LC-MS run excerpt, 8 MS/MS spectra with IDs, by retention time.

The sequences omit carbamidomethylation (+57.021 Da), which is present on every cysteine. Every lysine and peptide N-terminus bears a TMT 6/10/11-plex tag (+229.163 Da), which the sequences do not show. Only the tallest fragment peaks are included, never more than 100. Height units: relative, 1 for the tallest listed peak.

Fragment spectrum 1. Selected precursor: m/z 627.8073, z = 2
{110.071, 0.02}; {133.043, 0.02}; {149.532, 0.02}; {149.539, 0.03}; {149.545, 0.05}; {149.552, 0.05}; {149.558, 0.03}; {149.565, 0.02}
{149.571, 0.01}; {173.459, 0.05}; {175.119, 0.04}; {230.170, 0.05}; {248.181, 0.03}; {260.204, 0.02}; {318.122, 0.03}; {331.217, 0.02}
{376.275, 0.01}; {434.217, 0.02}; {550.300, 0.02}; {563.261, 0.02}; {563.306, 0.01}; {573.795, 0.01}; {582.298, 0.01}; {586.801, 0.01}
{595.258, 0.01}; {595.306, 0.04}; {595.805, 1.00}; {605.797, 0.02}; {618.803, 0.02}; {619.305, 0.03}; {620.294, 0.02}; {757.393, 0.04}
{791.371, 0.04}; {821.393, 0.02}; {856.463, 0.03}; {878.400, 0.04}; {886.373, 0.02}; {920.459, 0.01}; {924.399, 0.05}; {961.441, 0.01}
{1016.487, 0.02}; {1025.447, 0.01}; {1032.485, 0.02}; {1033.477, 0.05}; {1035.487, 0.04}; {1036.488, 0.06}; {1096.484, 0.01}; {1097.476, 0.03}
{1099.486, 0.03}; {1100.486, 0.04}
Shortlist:
#1 M(ox)SVEEVCR (confidence 90%)
Calculated monoisotopic mass: 1253.5947 Da
Precursor error: +4.3 ppm
Matched intensity: 62%
Bonds covered: 7 of 7
Stretches of unproven order: none
Annotation:
595.805 → p-CH4SO^2
230.170 → intact tag
175.119 → y1
757.393 → b5-CH4SO
878.400 → y7
791.371 → y6
856.463 → b6-CH4SO
318.122 → y2-NH3
619.305 → p-H2O^2 M+1
434.217 → y3
821.393 → b5
563.261 → y4
618.803 → p-H2O^2
133.043 → imm C(cam)
1016.487 → b7-CH4SO
920.459 → b6
563.306 → b3

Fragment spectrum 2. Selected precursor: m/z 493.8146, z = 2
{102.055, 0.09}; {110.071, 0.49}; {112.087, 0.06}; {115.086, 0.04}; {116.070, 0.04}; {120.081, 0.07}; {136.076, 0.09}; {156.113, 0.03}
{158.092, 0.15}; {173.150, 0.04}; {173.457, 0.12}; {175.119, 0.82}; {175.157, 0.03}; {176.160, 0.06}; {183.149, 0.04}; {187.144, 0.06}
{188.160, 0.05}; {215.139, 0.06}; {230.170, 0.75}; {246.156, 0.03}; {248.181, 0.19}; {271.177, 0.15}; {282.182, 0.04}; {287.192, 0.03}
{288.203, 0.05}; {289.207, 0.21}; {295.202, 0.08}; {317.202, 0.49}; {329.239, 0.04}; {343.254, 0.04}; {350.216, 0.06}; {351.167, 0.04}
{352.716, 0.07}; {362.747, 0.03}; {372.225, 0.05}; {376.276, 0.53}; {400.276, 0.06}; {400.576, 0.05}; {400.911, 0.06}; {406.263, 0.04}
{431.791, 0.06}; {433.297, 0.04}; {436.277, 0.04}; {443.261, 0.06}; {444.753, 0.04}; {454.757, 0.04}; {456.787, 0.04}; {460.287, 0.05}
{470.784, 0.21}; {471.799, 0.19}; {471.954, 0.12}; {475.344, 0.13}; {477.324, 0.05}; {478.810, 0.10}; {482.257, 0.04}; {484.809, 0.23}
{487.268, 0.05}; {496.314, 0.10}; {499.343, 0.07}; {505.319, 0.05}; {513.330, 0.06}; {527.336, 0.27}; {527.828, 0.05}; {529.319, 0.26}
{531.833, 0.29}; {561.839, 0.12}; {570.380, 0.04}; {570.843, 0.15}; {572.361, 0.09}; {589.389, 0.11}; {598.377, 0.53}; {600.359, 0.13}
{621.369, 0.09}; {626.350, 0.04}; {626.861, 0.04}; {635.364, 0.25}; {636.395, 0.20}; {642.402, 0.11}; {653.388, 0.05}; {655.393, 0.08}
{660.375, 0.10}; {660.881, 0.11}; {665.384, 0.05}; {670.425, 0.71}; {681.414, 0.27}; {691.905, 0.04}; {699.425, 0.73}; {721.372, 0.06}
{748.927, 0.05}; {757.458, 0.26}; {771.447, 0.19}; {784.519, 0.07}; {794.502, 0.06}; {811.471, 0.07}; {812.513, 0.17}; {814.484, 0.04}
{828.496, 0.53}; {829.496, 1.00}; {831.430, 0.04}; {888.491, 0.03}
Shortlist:
#1 SPIATIR (confidence 95%)
Calculated monoisotopic mass: 985.6123 Da
Precursor error: +2.4 ppm
Matched intensity: 42%
Bonds covered: 6 of 6
Stretches of unproven order: none
Annotation:
175.119 → y1
230.170 → intact tag
699.425 → b5
670.425 → y6
598.377 → b4
317.202 → b1
527.336 → b3
681.414 → b5-H2O
484.809 → p-H2O^2
289.207 → a1
812.513 → b6
158.092 → y1-NH3
271.177 → y2-NH3
496.314 → internal PIATI
499.343 → a3
784.519 → a6
112.087 → imm R-NH3
794.502 → b6-H2O
443.261 → y4-NH3
288.203 → y2
372.225 → y3-NH3
460.287 → y4
570.380 → a4
282.182 → internal PIA
287.192 → y5^2

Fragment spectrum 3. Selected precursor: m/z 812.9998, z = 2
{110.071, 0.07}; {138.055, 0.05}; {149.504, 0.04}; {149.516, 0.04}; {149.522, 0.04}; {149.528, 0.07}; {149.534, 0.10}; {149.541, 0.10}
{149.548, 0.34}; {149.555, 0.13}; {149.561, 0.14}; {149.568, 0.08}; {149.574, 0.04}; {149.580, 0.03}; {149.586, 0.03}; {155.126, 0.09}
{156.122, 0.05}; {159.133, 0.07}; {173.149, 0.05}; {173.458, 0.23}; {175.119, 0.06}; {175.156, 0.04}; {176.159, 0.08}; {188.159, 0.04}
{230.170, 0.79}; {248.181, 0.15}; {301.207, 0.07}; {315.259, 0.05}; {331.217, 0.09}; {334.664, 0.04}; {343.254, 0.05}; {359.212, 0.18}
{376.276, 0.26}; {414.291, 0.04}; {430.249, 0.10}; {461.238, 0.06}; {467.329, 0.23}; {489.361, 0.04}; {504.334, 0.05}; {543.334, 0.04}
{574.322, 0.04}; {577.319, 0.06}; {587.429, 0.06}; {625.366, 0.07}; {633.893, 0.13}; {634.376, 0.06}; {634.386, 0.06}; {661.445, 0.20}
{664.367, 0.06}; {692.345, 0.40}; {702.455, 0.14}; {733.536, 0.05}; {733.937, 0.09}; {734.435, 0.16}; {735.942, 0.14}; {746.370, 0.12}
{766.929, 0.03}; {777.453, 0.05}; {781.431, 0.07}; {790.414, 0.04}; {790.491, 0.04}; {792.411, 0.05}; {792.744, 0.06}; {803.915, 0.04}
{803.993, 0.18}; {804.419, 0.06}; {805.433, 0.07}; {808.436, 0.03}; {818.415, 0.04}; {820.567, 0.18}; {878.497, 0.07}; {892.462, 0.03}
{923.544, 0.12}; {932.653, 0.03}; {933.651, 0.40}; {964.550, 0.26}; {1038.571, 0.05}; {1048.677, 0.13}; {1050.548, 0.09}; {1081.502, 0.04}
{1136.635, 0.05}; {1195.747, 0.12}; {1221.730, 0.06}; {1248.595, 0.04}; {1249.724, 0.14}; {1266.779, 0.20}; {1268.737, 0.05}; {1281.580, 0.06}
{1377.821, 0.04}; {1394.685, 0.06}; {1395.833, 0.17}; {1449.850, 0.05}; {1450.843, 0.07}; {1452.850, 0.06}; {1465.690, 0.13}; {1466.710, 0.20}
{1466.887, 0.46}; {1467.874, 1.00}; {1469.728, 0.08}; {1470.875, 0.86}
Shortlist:
#1 KDFDTALK (confidence 90%)
Calculated monoisotopic mass: 1623.9804 Da
Precursor error: +2.8 ppm
Matched intensity: 20%
Bonds covered: 5 of 7
Stretches of unproven order: F3-D4, T5-A6
Annotation:
230.170 → intact tag
376.276 → y1
964.550 → b4
661.445 → y4
803.993 → p-H2O^2
702.455 → b2
1249.724 → b7
923.544 → y6
625.366 → b7^2
1221.730 → a7
587.429 → b1
1136.635 → b6
1038.571 → y7
489.361 → y2
Probably mixed in: ACIGDTLCQK [z=2] - b2 461.238, y2 504.334, b3 574.322, y3 664.367, b5 746.370, y4 777.453, y5 878.497, y7 1050.548, b9 1248.595

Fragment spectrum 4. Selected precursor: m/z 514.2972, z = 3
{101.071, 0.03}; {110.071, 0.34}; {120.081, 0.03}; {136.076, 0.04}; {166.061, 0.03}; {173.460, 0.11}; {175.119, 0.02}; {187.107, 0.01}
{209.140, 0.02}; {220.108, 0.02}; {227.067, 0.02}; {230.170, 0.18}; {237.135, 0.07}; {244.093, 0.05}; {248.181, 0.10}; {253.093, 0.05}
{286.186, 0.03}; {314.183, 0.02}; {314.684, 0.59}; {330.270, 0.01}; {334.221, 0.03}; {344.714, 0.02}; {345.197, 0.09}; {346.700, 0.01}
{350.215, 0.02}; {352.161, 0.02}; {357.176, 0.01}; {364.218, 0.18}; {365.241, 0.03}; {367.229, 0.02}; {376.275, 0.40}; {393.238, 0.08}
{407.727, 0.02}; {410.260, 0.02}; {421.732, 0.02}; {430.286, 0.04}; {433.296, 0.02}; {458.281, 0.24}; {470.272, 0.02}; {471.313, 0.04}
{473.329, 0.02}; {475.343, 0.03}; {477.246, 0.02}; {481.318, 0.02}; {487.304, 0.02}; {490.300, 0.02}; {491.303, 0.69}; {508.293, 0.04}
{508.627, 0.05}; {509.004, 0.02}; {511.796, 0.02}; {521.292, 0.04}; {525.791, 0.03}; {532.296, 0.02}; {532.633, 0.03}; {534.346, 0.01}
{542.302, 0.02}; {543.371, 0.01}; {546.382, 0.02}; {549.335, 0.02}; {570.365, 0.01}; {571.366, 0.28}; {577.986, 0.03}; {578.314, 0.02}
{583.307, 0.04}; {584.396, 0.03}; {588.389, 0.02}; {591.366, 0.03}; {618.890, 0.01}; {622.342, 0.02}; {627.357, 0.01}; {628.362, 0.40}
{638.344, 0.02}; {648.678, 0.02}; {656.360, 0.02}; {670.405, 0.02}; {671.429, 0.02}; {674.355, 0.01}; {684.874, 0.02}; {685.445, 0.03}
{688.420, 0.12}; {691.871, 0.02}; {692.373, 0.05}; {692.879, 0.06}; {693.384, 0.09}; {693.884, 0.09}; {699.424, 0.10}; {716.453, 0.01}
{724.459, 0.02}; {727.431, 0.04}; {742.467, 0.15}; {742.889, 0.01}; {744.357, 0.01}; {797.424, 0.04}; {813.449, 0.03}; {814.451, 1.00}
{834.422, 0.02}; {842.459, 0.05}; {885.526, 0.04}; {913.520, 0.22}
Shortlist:
#1 DILQDVHDK (confidence 99%)
Calculated monoisotopic mass: 1539.8663 Da
Precursor error: +2.3 ppm
Matched intensity: 73%
Bonds covered: 8 of 8
Stretches of unproven order: none
Annotation:
814.451 → b5
491.303 → y2
314.684 → y3^2
376.275 → y1
628.362 → y3
110.071 → imm H
571.366 → b3
458.281 → b2
913.520 → b6
230.170 → intact tag
364.218 → y4^2
699.424 → b4
345.197 → b1
237.135 → internal VH
508.627 → p-H2O^3 M+1
842.459 → y5
244.093 → internal QD
253.093 → internal HD
727.431 → y4
583.307 → b8^2
508.293 → p-H2O^3
430.286 → a2
885.526 → a6
797.424 → b5-NH3
101.071 → imm Q
525.791 → b7^2
209.140 → internal VH-CO
671.429 → a4
542.302 → y7^2
477.246 → y6-NH3^2
421.732 → y5^2
352.161 → internal DVH
543.371 → a3
357.176 → internal LQD

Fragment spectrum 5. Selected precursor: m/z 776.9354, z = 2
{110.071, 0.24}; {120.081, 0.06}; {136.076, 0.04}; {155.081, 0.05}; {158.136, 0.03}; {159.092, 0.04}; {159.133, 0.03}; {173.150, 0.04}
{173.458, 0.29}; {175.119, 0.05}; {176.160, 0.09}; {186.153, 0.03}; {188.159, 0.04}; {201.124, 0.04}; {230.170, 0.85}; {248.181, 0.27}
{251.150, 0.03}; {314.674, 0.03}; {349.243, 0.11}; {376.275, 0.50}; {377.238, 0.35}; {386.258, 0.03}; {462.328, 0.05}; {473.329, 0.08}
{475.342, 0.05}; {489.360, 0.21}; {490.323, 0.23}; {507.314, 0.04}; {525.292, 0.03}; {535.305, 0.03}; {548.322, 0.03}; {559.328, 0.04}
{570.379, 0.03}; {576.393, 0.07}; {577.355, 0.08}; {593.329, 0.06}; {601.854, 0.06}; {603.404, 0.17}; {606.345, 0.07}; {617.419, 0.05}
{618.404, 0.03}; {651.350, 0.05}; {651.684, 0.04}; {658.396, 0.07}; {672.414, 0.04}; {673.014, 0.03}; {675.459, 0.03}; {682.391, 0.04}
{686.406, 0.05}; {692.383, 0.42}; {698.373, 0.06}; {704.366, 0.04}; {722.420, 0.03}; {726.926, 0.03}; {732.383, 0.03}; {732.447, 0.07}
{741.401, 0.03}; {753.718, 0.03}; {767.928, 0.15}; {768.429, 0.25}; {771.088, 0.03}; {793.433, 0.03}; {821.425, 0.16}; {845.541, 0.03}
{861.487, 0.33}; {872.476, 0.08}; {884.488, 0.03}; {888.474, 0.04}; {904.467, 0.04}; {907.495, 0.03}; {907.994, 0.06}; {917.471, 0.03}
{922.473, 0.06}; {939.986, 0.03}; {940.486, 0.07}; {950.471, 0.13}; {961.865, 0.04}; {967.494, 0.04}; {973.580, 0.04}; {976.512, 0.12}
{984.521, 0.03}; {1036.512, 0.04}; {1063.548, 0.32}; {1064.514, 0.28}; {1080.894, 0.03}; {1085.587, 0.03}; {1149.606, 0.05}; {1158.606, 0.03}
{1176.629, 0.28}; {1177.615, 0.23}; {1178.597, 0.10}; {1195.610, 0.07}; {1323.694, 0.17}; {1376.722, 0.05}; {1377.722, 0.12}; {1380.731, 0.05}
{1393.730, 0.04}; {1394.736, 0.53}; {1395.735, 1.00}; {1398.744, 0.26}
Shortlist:
#1 FLSDEENLK (confidence 99%)
Calculated monoisotopic mass: 1551.8550 Da
Precursor error: +0.8 ppm
Matched intensity: 47%
Bonds covered: 8 of 8
Stretches of unproven order: none
Annotation:
230.170 → intact tag
376.275 → y1
692.383 → b4
377.238 → b1
861.487 → y5
1063.548 → y7
1064.514 → b7
1176.629 → y8
768.429 → p-NH3^2
490.323 → b2
489.360 → y2
603.404 → y3
821.425 → b5
767.928 → p-H2O^2
950.471 → b6
976.512 → y6
349.243 → a1
577.355 → b3
732.447 → y4
120.081 → imm F
922.473 → a6
462.328 → a2
1036.512 → a7
201.124 → internal LS
793.433 → a5

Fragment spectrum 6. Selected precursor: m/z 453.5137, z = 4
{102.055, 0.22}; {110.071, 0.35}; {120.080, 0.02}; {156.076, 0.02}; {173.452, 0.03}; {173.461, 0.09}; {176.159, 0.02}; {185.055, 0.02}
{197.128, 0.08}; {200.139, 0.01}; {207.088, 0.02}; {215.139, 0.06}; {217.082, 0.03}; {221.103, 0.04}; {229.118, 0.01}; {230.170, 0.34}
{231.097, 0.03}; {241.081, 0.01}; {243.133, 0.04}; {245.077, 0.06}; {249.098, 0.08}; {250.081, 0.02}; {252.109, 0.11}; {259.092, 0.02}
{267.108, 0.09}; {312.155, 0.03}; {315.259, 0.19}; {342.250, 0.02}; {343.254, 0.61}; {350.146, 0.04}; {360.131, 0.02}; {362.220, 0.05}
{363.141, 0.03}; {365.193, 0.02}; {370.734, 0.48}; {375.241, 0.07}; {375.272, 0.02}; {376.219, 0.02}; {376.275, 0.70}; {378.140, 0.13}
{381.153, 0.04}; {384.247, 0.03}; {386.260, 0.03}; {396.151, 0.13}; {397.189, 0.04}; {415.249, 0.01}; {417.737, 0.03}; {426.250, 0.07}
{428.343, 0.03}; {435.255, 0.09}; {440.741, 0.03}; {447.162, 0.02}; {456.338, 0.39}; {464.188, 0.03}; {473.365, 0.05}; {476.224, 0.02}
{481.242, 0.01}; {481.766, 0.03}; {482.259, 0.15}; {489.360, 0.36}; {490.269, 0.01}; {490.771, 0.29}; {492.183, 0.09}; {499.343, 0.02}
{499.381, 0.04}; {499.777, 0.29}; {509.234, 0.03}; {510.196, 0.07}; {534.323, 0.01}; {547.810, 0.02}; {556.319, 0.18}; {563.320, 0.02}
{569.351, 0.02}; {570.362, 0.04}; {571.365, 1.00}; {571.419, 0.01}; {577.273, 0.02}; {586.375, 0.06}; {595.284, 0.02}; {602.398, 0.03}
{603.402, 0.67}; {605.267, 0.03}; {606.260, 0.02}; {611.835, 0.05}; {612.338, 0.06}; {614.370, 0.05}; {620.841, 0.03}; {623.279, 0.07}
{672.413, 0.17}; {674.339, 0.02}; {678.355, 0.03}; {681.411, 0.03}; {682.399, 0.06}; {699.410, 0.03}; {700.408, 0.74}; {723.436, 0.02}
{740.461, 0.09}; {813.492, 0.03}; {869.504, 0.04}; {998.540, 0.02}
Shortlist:
#1 ILDEIEEHNIK (confidence 99%)
Calculated monoisotopic mass: 1810.0242 Da
Precursor error: +0.8 ppm
Matched intensity: 84%
Bonds covered: 10 of 10
Stretches of unproven order: none
Annotation:
571.365 → b3
700.408 → b4
376.275 → y1
603.402 → y3
343.254 → b1
370.734 → y4^2
456.338 → b2
489.360 → y2
110.071 → imm H
230.170 → intact tag
499.777 → y6^2
490.771 → y6-H2O^2
102.055 → imm E
315.259 → a1
556.319 → y7^2
672.413 → a4
378.140 → internal EEH-H2O
396.151 → internal EEH
252.109 → internal HN
740.461 → y4
435.255 → y5^2
267.108 → internal EH
249.098 → internal EH-H2O
510.196 → internal EEHN
426.250 → y5-H2O^2
586.375 → y3-NH3
245.077 → internal DE
215.139 → internal EI-CO
612.338 → y8-H2O^2 M+1
682.399 → b4-H2O
362.220 → y4-NH3^2
611.835 → y8-H2O^2
243.133 → internal EI
869.504 → y5
381.153 → internal EHN
363.141 → internal EHN-H2O
231.097 → internal EE-CO
620.841 → y8^2
428.343 → a2
217.082 → internal DE-CO
813.492 → b5
678.355 → y9^2
509.234 → internal IEEH
547.810 → y7-NH3^2
365.193 → internal HNI
998.540 → y6
259.092 → internal EE
723.436 → y4-NH3
229.118 → internal LD
490.269 → y10^3
241.081 → internal EE-H2O

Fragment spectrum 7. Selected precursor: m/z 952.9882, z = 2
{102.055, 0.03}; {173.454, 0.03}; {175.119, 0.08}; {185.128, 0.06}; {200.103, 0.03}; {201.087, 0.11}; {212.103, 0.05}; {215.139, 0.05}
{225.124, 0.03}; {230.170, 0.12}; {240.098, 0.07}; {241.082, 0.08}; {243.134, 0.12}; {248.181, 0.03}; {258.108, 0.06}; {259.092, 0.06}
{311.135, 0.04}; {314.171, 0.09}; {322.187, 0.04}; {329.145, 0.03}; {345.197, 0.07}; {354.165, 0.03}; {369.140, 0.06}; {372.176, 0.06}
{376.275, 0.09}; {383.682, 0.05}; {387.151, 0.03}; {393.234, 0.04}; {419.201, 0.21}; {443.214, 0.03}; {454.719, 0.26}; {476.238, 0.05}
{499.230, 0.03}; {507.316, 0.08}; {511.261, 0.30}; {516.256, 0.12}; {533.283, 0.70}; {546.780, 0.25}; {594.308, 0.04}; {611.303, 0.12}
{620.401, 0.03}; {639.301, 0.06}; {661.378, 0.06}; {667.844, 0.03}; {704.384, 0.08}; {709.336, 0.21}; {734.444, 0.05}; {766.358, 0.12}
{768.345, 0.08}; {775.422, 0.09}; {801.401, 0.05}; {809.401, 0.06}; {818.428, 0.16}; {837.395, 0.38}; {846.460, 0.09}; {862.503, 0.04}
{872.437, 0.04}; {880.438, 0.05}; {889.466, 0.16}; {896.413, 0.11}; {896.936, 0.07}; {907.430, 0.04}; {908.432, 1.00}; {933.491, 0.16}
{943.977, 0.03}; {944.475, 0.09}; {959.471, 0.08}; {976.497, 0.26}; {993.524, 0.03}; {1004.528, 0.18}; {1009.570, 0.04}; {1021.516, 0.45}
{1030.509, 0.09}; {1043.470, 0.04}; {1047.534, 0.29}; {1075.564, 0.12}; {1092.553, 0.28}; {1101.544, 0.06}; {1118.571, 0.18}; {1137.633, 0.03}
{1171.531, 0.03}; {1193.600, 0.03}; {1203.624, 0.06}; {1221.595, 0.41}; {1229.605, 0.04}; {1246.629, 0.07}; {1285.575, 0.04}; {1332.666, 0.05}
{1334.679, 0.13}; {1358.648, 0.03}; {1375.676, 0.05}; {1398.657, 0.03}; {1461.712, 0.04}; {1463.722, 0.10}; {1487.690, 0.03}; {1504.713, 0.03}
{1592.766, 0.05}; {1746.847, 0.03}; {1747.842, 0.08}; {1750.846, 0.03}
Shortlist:
#1 DMYEQFQNIMK (confidence 90%)
Calculated monoisotopic mass: 1903.9578 Da
Precursor error: +2.1 ppm
Matched intensity: 11%
Bonds covered: 10 of 10
Stretches of unproven order: none
Annotation:
230.170 → intact tag
611.303 → a3
376.275 → y1
944.475 → p-NH3^2
768.345 → b4
507.316 → y2
345.197 → b1
639.301 → b3
476.238 → b2
734.444 → y4
1009.570 → y6
862.503 → y5
1285.575 → b8
1043.470 → b6
102.055 → imm E
1171.531 → b7
943.977 → p-H2O^2
1137.633 → y7
1398.657 → b9
620.401 → y3

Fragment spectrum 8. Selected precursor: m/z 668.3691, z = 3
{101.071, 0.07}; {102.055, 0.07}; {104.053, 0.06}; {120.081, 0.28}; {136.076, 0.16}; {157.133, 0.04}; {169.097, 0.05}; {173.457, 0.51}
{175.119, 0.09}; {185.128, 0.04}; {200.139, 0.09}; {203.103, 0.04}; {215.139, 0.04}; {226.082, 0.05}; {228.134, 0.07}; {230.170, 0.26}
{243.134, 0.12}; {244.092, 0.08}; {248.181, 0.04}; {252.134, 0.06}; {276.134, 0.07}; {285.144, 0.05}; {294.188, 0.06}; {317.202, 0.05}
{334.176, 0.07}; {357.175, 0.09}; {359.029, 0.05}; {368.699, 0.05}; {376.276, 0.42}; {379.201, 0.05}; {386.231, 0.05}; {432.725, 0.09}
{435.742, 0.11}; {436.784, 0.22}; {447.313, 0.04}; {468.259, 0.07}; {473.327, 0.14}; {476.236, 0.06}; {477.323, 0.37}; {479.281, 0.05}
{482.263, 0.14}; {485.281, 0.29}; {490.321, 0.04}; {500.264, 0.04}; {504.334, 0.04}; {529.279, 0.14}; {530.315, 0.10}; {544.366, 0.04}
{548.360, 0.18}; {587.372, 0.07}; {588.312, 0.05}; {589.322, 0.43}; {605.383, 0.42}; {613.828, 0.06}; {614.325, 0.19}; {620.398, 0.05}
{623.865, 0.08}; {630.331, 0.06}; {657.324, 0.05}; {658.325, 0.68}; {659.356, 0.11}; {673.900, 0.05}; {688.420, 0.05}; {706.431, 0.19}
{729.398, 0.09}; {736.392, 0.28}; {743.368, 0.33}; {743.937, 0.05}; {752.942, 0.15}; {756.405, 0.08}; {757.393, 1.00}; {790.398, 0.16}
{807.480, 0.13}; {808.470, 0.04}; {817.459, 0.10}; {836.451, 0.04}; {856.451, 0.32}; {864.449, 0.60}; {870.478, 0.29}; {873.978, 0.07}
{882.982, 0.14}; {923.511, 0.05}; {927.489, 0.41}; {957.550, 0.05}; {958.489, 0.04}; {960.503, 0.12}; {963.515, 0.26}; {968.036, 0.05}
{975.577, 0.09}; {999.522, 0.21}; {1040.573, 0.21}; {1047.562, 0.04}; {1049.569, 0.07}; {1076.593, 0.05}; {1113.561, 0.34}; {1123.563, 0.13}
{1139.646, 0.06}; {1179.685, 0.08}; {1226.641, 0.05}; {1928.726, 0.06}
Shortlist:
#1 DMLFQVLALEEPNVR (confidence 99%)
Calculated monoisotopic mass: 2002.0760 Da
Precursor error: +4.7 ppm
Matched intensity: 32%
Bonds covered: 11 of 14
Stretches of unproven order: D1-M2, P12-V14
Annotation:
864.449 → b5
589.322 → b3
927.489 → y8
743.368 → y6
856.451 → y7
485.281 → y4
120.081 → imm F
736.392 → b4
230.170 → intact tag
963.515 → b6
1040.573 → y9
614.325 → y5
175.119 → y1
102.055 → imm E
468.259 → y4-NH3
101.071 → imm Q
476.236 → b2
1139.646 → y10
104.053 → imm M
317.202 → a1
1076.593 → b7
836.451 → a5

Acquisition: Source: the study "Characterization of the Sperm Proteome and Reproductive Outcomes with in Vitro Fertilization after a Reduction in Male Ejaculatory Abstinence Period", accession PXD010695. Organism of origin: Homo sapiens. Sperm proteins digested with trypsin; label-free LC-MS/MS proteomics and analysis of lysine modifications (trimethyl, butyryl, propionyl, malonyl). Sample details: material: sperm from semen; clinical group: normal. Digestion was done with trypsin. Instrument and fragmentation method: Orbitrap Fusion, HCD.